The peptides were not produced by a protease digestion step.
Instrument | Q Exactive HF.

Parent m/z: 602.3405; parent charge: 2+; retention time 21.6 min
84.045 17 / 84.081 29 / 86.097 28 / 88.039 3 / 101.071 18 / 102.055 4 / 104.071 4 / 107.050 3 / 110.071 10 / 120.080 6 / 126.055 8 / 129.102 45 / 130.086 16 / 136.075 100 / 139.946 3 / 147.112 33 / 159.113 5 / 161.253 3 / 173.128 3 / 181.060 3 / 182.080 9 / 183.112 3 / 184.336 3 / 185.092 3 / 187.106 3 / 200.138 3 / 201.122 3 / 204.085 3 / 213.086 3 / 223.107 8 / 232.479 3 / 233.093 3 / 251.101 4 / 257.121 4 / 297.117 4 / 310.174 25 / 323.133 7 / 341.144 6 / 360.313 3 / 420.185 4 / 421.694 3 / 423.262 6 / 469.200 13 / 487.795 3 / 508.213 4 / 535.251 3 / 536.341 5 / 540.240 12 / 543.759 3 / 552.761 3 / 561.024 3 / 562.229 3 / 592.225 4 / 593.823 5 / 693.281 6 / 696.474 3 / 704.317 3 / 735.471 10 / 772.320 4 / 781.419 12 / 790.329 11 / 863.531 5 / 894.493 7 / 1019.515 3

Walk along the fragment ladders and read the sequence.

The uncharged mass of the precursor at m/z 602.3405 (2+) is 1202.666 Da.

y series (read from the C-terminus; start 19.018, water plus a proton):
y1 147.112: +128.094 = K
y2 310.174: +163.062 = Y
y3 423.262: +113.088 = L/I
y4 536.341: +113.079 = L/I
y6 735.471: +199.130 = a mass that would fit A + K
y7 863.531: +128.060 = Q
Intact peptide (MH+) less the final y ion: 340.14 = a gap, left open

b series, reading in from the N-terminus, initial value a proton (1.007):
b2 213.086: +212.079 = a mass that would fit D + P
b3 341.144: +128.058 = Q
b4 469.200: +128.056 = Q
b5 540.240: +71.040 = A
b7 781.419: +241.179 = a mass that would fit K + L/I
b8 894.493: +113.074 = L/I
Final b -> MH+ less water: 291.17 = a mass that would fit K + Y

From b 540.240, y 536.341 and the neutral mass: 128.10 = K

These steps get as far as <gap 212.079>QQAKLLYK, leaving the gaps open. Each L may be isoleucine.

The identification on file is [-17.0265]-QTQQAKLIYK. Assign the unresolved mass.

212.079 Da is [-17.0265]-QT, whose residues add up to 212.080.
Its calculated mass is 1202.666 Da, and the precursor gives 1202.666.

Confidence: very strong
Peak assignments:
84.045	a1+
84.081	imm(K-NH3)
86.097	imm(L/I)
101.071	imm(Q)
129.102	y1-H2O+
130.086	y1-NH3+
136.075	imm(Y)
147.112	y1+
185.092	a2+
200.138	internal-AK
213.086	b2+
257.121	internal-QQ
310.174	y2+
323.133	b3-H2O+
341.144	b3+
423.262	y3+
469.200	b4+
536.341	y4+
540.240	b5+
593.823	p-NH3++
735.471	y6+
781.419	b7+
863.531	y7+
894.493	b8+